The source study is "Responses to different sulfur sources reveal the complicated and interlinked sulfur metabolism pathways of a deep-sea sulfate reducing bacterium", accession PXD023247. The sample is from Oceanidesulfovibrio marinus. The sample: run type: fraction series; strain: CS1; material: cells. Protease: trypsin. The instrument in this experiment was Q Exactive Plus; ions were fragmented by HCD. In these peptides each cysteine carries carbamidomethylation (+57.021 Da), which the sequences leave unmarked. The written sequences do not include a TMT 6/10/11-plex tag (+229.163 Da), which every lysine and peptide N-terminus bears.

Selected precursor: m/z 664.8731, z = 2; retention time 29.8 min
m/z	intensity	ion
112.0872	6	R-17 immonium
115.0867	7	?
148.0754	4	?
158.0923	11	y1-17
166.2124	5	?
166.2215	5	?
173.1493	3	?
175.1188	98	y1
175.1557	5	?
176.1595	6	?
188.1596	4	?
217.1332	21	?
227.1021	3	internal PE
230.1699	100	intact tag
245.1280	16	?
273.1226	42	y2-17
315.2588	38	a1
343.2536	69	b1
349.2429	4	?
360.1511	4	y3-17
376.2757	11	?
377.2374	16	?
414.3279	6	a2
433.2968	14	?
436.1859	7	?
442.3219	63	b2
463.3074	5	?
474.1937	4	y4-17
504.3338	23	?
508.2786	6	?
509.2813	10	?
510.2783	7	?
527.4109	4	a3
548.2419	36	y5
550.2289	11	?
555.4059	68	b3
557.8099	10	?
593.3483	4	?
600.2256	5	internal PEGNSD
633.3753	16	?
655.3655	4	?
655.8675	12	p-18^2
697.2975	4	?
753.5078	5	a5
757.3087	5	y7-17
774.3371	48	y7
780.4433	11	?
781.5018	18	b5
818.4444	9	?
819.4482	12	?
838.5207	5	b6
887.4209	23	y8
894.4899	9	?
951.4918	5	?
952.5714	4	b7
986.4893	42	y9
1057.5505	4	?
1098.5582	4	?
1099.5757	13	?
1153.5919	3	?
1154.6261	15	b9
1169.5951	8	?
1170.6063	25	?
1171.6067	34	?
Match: IVLPEGNSDR
How sure: 99%
Molecular formula: C54[13C]4H98N15[15N]O19
Calculated monoisotopic mass: 1327.7299 Da
Backbone bonds with an ion: 7 of 9
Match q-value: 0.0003
Precursor neutral mass: 1327.732 Da
Order not shown by the fragments: P4-E5, S8-D9